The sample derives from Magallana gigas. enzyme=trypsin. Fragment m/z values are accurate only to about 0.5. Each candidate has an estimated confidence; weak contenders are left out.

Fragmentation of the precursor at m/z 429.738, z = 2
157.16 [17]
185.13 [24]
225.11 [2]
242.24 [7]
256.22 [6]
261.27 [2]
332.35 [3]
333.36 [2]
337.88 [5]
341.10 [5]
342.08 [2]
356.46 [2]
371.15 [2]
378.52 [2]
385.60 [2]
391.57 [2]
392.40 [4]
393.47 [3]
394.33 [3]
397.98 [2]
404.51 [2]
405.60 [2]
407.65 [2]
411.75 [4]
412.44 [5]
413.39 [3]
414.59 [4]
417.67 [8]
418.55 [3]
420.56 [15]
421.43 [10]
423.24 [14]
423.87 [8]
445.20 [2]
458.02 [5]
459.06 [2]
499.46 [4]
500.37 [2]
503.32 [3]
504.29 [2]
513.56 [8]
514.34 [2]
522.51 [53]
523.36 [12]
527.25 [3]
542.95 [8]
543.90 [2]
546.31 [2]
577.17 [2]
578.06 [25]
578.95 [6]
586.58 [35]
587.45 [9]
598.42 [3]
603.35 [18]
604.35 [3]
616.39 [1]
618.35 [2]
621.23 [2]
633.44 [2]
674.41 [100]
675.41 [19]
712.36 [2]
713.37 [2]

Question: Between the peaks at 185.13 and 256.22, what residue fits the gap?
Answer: The spacing comes out at 71.09. That corresponds to alanine (A), residue mass 71.04.

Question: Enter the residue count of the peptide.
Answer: 9 amino acid residues.

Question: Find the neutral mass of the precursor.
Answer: The value is 857.461 Da, the product of (m/z − 1.00728) and 2.

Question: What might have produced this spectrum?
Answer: ALAGDVANK
Confidence in the match: 0.99

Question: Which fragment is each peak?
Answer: 157.16: a2+; 185.13: b2+; 256.22: b3+; 261.27: y2+; 332.35: y3+; 420.56: precursor-H2O++; 527.25: b6+; 546.31: y5+; 598.42: b7+; 603.35: y6+; 604.35: y6+ isotope; 674.41: y7+; 675.41: y7+ isotope

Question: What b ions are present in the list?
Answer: b2, b3, b6 and b7.

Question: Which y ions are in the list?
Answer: y2, y3, y5, y6 and y7.

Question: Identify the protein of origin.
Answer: Medium-chain specific acyl-CoA dehydrogenase, mitochondrial (A0A8W8KTG8), residues 355 to 363; the same sequence is also encoded elsewhere (other genes: 1).

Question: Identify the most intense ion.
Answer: The ion y7+ gives the peak at m/z 674.41; it corresponds to the last 7 residues (AGDVANK), charge 1+.